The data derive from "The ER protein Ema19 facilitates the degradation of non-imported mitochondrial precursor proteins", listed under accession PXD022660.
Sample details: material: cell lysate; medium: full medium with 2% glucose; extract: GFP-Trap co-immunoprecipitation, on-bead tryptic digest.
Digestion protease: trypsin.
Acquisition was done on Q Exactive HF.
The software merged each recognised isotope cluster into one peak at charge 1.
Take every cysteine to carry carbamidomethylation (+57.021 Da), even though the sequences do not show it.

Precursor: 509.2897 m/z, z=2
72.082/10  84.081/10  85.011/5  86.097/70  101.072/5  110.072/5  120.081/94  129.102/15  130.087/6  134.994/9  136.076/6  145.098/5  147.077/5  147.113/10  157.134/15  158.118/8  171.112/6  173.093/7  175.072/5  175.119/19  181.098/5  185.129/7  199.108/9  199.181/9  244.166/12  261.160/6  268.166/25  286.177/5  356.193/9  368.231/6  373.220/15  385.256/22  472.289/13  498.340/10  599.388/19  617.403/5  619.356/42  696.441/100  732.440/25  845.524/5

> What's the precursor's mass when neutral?
1016.565 Da. Working: subtract the proton mass 1.00728 from the m/z, then multiply by 2.

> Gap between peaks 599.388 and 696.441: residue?
The spacing comes out at 97.053. That corresponds to proline (P), residue mass 97.053.

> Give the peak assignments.
* 86.097 = Imm-L/I
* 120.081 = Imm-F
* 147.077 = a2
* 171.112 = int PT-CO
* 175.072 = b2
* 175.119 = y1
* 181.098 = int PT-H2O
* 199.108 = int PT
* 368.231 = y3-NH3
* 385.256 = y3
* 498.340 = y4
* 599.388 = y5
* 696.441 = y6

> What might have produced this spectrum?
- SSFPTIPLR [high, 99%]

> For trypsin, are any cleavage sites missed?
No site was missed.

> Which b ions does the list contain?
b2.

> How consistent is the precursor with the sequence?
m/z calculated: 509.2900. Resulting error: -0.6 ppm.